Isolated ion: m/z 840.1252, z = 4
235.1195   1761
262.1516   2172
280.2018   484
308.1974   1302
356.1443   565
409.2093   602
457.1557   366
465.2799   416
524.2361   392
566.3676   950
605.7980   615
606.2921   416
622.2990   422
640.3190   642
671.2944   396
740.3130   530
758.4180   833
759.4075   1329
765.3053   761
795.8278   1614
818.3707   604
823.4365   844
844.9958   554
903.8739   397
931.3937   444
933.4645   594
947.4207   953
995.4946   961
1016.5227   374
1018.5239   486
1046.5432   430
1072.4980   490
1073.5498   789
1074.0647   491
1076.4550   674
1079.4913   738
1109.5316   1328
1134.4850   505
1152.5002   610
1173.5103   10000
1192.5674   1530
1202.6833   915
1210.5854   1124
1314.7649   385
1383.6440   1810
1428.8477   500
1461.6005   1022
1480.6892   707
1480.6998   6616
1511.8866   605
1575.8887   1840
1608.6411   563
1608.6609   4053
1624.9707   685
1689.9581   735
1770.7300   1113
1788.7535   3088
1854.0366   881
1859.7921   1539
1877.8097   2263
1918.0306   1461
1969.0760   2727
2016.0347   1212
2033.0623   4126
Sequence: HPYLEPYHDPDDEPTAPPIPEEFFDFDK
Chance of being right: 99%
PTMs: none
Molecular formula: C157H209N33O50
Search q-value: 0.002
Precursor neutral mass: 3356.472 Da
Order not fixed by the main ion series: H1-P2, Y3-E5, P6-D9, P10-D12, P14-T15, P18-I19, F26-K28
Marked peaks:
235.1195 b2
308.1974 int PPI
356.1443 int PEE
409.2093 y3
457.1557 int PDDE
524.2361 y4
622.2990 b5-18
640.3190 b5
671.2944 y5
740.3130 b12^2
765.3053 int PEEFFD
795.8278 b13-18^2
818.3707 y6
903.8739 b15^2
947.4207 y7
1076.4550 y8
1134.4850 b9-18
1152.5002 b9
1173.5103 y9
1383.6440 y11
1461.6005 b12-18
1480.6998 y12
1608.6609 b13
1788.7535 b15-18
1859.7921 b16-18
1877.8097 b16

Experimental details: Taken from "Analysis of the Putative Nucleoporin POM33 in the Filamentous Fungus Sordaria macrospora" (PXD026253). The biological material was derived from Sordaria macrospora. Conditions of this sample: material: mycelium; medium: biomalt maize medium (BMM), liquid; time: 3 days growth; extract: anti-TagRFP-T pulldown, in-gel tryptic digest. Enzyme used for proteolysis: trypsin. Tandem mass spectra were obtained on Q Exactive HF. Charge deconvolution was applied to those fragments whose charge was readable.